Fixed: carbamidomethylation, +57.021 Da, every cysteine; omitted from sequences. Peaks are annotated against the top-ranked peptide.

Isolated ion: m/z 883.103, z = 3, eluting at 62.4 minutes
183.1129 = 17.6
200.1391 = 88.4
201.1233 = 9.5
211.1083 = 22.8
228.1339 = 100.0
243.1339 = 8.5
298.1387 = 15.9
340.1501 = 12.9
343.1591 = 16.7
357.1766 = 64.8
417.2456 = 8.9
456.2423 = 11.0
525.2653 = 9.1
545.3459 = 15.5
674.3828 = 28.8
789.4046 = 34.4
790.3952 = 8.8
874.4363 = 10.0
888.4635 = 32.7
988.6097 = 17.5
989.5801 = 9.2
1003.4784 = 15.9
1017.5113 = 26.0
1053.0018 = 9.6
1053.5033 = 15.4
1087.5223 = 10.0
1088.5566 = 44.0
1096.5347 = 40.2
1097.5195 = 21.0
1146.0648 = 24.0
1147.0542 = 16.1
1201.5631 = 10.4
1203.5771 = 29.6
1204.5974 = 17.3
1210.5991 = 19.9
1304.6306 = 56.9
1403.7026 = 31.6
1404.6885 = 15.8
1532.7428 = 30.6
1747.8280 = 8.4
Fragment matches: 417.2456 [y3], 545.3459 [y4], 674.3828 [y5], 789.4046 [y6], 1017.5113 [y8], 1088.5566 [y9], 1203.5771 [y10], 1304.6306 [y11], 1403.7026 [y12], 1532.7428 [y13], 874.4363 [y15^2], 1003.4784 [y17^2], 1053.0018 [y18^2], 1096.5347 [y19^2], 1146.0648 [y20^2], 1210.5991 [y21^2], 228.1339 [b2], 357.1766 [b3], 456.2423 [b4], 1087.5223 [y19-18^2], 211.1083 [b2-17], 340.1501 [b3-17], 525.2653 [b5-18], 200.1391 [a2], 183.1129 [int VT-18], 201.1233 [int VT], 243.1339 [int LE], 1053.5033 [y18^2 iso1]
Call: NLEVSVEESKEVTDAEVDEKIER
Probability correct: 99%
Chemical formula: C110H183N29O46; Theoretical neutral mass: 2646.2872 Da; Share of listed intensity explained: 81%; Backbone bonds with an ion: 16 of 22; Source protein: Trigger factor (tig, Q8CWZ6); Location: 123-145; Order taken from the database: N1-L2, S9-K10, E16-V17, I21-R23

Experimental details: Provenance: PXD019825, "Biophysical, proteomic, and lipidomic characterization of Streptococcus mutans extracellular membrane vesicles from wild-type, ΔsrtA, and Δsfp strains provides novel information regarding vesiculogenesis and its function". Organism: Streptococcus mutans serotype C. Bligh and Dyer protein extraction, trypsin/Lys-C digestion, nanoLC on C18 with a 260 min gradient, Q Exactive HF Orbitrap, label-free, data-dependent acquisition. Experimental condition: material: cytoplasmic membrane; medium: Terleckyj defined medium; genotype: srtA deletion. The proteins underwent trypsin digestion. The data come from Q Exactive HF.